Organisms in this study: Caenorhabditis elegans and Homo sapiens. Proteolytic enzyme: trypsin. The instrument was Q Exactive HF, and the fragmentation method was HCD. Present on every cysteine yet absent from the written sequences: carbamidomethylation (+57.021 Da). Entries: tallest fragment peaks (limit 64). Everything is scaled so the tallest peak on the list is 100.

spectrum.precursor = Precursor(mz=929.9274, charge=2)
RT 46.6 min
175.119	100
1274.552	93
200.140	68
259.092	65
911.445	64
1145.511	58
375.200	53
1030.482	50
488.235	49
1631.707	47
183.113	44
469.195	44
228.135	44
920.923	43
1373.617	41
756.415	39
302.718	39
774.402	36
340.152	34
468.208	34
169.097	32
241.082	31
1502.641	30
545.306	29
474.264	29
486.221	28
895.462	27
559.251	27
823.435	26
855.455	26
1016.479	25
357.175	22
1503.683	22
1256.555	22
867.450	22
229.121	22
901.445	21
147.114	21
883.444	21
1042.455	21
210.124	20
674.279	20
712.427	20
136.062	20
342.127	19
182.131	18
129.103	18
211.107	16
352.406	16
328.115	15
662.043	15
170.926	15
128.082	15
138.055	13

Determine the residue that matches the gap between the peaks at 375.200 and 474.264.
Taking the difference yields 99.064, in agreement with valine (V), residue mass 99.068.

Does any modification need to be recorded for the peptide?
Nope.

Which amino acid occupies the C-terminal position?
Arginine, i.e. R.

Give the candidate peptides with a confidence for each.
QVEEVEDENNQAVAER
Estimated confidence: near certain, 99%

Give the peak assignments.
175.12 (y1) | 200.14 (a2) | 210.12 (b2-H2O) | 211.11 (b2-NH3) | 228.14 (b2) | 241.08 (int EE-H2O) | 259.09 (int EE) | 340.15 (b3-NH3) | 357.18 (b3) | 375.20 (y3) | 468.21 (b4-H2O) | 469.20 (b4-NH3) | 474.26 (y4) | 486.22 (b4) | 545.31 (y5) | 883.44 (y8-H2O) | 901.45 (y8) | 920.92 (precursor-H2O++) | 1030.48 (y9) | 1145.51 (y10) | 1256.56 (y11-H2O) | 1274.55 (y11) | 1373.62 (y12) | 1631.71 (y14)